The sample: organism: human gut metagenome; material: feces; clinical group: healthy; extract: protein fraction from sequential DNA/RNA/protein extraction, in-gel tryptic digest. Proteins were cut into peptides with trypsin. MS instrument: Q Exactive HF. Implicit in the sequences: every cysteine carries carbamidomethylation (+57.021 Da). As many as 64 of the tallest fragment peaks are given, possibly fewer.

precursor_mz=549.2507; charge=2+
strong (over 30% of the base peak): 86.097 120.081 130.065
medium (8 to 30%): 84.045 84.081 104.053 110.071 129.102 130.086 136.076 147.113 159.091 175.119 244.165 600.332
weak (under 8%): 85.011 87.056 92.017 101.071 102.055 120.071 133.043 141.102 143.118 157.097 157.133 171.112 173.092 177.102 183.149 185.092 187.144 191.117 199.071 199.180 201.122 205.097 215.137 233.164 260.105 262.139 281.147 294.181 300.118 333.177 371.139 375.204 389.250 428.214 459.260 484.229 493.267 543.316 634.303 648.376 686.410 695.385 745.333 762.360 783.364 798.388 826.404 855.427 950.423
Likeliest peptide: FGMQMQMPK (prob. 0.99)
Molecular formula: C47H76N12O12S3
Calculated monoisotopic mass: 1096.4868 Da
Precursor mass error: +0.1 ppm
Matched intensity: 39%
Backbone bonds with an ion: 7 of 8
Neutral mass: 1096.487 Da
Order not shown by the fragments: M5-Q6
Peak annotations:
147.11	y1
244.17	y2
375.20	y3
634.30	y5
762.36	y6
950.42	y8
205.10	b2
129.10	y1-H2O
130.09	y1-NH3
745.33	y6-NH3
177.10	a2
84.05	Q-NH3 immonium
84.08	K-NH3 immonium
101.07	Q immonium
104.05	M immonium
120.08	F immonium